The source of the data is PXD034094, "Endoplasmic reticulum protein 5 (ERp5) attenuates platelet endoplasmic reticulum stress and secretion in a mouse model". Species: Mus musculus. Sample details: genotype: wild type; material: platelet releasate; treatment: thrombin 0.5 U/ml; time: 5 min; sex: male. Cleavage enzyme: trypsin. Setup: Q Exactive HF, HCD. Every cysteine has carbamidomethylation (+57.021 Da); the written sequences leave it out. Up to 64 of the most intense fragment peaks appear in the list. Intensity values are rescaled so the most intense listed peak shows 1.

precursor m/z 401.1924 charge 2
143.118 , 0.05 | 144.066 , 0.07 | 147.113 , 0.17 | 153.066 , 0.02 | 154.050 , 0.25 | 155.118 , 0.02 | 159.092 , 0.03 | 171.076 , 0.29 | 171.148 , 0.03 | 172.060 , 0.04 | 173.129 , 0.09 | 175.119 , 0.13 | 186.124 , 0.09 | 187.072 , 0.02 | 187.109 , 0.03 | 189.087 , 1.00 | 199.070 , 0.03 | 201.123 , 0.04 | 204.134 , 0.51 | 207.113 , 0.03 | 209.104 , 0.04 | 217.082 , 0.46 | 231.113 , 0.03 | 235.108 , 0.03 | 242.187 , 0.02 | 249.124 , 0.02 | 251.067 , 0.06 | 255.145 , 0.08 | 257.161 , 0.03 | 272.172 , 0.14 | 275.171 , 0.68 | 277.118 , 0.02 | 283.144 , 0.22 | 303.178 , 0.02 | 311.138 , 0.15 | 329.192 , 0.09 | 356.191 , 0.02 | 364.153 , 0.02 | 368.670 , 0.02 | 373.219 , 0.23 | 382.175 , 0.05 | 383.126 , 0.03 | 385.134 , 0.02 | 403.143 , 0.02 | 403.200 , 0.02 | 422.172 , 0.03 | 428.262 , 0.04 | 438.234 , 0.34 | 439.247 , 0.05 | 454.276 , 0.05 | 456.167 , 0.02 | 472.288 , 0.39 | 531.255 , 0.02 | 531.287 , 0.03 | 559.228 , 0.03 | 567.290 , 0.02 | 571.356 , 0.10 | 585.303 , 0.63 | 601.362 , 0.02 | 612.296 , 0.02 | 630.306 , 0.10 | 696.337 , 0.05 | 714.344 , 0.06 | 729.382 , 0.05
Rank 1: SEFYAGK
P(correct): 0.99
Molecular formula: C37H52N8O12
Monoisotopic mass: 800.3705 Da
Precursor mass error: -0.3 ppm
Share of listed intensity explained: 62%
Bond coverage: 6 of 6
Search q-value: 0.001
From protein: Serine protease inhibitor A3N (Serpina3n, Q91WP6)
Protein's organism: Mus musculus
Residues whose order the peaks leave open: none
Peak assignments: 147.113 is y1, 186.124 is y2-H2O, 187.109 is y2-NH3, 189.087 is a2, 199.070 is b2-H2O, 204.134 is y2, 207.113 is internal YA-CO, 217.082 is b2, 235.108 is internal YA, 249.124 is internal EF-CO, 257.161 is y3-H2O, 275.171 is y3, 277.118 is internal EF, 283.144 is internal FY-CO, 311.138 is internal FY, 364.153 is b3, 382.175 is internal FYA, 438.234 is y4, 585.303 is y5, 696.337 is y6-H2O, 714.344 is y6